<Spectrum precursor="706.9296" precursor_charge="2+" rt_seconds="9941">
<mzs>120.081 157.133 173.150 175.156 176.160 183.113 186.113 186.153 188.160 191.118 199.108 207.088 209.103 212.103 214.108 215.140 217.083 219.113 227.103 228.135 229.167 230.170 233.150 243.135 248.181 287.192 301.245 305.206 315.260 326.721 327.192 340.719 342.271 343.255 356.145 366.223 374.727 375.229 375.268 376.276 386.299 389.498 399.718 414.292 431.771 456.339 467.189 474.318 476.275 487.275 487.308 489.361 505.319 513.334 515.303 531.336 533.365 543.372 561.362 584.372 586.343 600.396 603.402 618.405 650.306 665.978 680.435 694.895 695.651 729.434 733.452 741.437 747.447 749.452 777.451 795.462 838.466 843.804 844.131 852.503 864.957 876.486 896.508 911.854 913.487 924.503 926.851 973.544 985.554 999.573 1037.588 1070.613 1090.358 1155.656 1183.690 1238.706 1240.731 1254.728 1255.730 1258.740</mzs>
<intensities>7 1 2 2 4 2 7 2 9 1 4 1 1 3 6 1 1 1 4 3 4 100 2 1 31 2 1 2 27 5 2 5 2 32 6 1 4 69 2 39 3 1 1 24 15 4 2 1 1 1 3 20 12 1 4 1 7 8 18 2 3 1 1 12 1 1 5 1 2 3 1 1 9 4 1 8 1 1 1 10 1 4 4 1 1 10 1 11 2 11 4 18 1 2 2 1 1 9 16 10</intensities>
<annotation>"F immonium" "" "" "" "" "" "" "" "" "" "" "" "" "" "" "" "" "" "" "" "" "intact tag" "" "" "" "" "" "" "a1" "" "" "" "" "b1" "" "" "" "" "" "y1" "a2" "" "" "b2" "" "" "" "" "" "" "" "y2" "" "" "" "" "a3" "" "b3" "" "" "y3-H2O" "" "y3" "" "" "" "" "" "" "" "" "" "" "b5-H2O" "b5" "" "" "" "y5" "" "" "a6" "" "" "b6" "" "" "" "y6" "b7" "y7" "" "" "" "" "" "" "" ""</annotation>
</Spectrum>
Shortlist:
- (+229.16)-IAFFSELK(+229.16) [99%]
Formula: C63[13C]8H111N11[15N]2O16
Precursor mass error: -2.4 ppm
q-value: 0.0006
Source protein: Trafficking protein particle complex subunit 11 (TRAPPC11, Q7Z392)
Protein's organism: Homo sapiens
Observed mass: 1411.845 Da
Order not shown by the fragments: F4-S5

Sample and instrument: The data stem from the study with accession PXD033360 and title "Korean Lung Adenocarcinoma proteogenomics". Material from Homo sapiens was analysed. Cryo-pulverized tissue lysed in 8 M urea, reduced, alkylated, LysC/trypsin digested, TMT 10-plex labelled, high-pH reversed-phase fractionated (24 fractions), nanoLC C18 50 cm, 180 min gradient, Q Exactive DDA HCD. The sample: material: lung tissue; clinical group: never-smoker lung adenocarcinoma without EGFR or ALK alteration; extract: tryptic peptides, high-pH reversed-phase fraction, global proteome; fraction: 3. The sample was digested using trypsin. The mass spectrometer used was Q Exactive, with HCD as the fragmentation method.